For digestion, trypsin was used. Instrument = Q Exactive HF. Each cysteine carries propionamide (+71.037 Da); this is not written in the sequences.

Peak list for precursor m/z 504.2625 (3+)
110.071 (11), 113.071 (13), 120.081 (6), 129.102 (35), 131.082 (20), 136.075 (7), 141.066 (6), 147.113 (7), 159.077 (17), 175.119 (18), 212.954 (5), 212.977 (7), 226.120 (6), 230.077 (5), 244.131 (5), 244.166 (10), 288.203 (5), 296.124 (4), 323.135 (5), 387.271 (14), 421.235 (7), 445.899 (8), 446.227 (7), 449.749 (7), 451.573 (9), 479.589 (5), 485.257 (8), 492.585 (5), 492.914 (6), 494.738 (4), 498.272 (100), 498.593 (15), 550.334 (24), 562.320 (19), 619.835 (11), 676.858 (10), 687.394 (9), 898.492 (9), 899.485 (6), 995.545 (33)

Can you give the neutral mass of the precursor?
The expression (m/z − 1.00728) × 3 evaluates to 1509.766 Da.

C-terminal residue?
That is arginine (R).

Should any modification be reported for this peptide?
Modifications to report: none.

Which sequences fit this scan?
GTNDKPGGPHYVLR [99%]

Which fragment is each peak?
immonium H 110.07, a2 131.08, immonium Y 136.08, b2-H2O 141.07, b2 159.08, y1 175.12, internal ND 230.08, internal DK 244.13, y2 288.20, y3 387.27, y7^2 421.24, y8^2 449.75, y12^3 451.57, y13^3 485.26, y9^2 498.27, parent-NH3^3 498.59, y4 550.33, y10^2 562.32, y11^2 619.84, y12^2 676.86, y5 687.39, y8 898.49, y9 995.55